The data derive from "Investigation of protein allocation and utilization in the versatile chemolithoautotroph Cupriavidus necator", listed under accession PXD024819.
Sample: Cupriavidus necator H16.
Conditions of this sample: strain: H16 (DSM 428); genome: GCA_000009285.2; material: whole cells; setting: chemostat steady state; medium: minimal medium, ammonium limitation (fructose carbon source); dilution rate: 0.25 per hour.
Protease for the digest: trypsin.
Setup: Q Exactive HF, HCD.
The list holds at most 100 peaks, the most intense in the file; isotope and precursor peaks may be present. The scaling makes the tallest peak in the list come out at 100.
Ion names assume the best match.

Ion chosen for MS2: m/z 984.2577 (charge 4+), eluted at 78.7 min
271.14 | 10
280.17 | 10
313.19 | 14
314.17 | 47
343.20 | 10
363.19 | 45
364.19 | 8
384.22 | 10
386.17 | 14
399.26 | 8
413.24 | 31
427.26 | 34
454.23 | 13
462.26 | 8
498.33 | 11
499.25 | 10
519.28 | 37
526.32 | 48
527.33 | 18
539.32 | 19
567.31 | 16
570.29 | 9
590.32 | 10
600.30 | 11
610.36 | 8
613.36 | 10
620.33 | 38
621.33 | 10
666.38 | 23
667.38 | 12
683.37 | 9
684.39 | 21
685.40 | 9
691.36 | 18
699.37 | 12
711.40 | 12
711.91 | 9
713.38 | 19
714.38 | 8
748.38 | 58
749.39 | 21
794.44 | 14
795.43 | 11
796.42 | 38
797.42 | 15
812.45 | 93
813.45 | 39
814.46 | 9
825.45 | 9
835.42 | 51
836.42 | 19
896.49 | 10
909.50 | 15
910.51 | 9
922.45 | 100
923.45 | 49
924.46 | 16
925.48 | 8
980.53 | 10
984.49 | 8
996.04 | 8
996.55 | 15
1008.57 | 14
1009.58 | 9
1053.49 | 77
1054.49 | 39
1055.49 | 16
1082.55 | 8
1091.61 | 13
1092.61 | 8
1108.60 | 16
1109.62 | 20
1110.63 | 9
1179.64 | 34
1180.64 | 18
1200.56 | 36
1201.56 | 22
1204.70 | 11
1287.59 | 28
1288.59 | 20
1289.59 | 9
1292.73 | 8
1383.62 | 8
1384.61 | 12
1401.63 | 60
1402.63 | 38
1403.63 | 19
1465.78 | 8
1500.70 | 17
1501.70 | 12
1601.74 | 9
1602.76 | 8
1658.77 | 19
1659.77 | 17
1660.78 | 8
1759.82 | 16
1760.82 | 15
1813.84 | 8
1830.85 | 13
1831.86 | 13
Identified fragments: y3 at 363.19 | y4 at 462.26 | y5 at 519.28 | y6 at 620.33 | y7 at 691.36 | y8 at 748.38 | y9 at 835.42 | y10 at 922.45 | y11 at 1053.49 | y12 at 1200.56 | y13 at 1287.59 | y14 at 1401.63 | y15 at 1500.70 | y16 at 1601.74 | y17 at 1658.77 | y18 at 1759.82 | y19 at 1830.85 | b3 at 314.17 | b4 at 427.26 | b5 at 526.32 | b6 at 613.36 | b7 at 684.39 | b8 at 812.45 | b9 at 909.50 | b10 at 1008.57 | b11 at 1109.62 | y14-H2O at 1383.62 | y14-NH3 at 1384.61 | y19-NH3 at 1813.84 | b7-H2O at 666.38 | b8-H2O at 794.44 | b11-H2O at 1091.61 | b12-H2O at 1204.70 | a4 at 399.26 | a5 at 498.33 | internal-QAA at 271.14 | internal-IQA at 313.19 | internal-TIQ at 343.20 | internal-IQAA at 384.22 | internal-QAAD at 386.17 | internal-AELV at 413.24 | internal-PVTIQ at 539.32 | internal-PVTIQA at 610.36 | y3 13C at 364.19 | b5 13C at 527.33 | y6 13C at 621.33 | b7-H2O 13C at 667.38 | b7 13C at 685.40 | y8 13C at 749.39 | b8 13C at 813.45 | b8 13C2 at 814.46 | y9 13C at 836.42 | b9 13C at 910.51 | y10 13C at 923.45 | y10 13C2 at 924.46 | b10 13C at 1009.58 | y11 13C at 1054.49 | y11 13C2 at 1055.49 | b11-H2O 13C at 1092.61 | b11 13C at 1110.63 | y12 13C at 1201.56 | y13 13C at 1288.59 | y13 13C2 at 1289.59 | y14 13C at 1402.63 | y14 13C2 at 1403.63 | y15 13C at 1501.70 | y16 13C at 1602.76 | y17 13C at 1659.77 | y17 13C2 at 1660.78 | y18 13C at 1760.82 | y19 13C at 1831.86
Suggested sequence: IAELVSAQPVTIQAADLAQALATGTVNSFMSSGATGVDTK (confidence 99%)
Elemental formula: C169H281N45O60S
Precursor error: -0.6 ppm
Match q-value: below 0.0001
Source protein: C4-dicarboxylate ABC transporter substrate-binding protein (H16_A1508, Q0KBI1)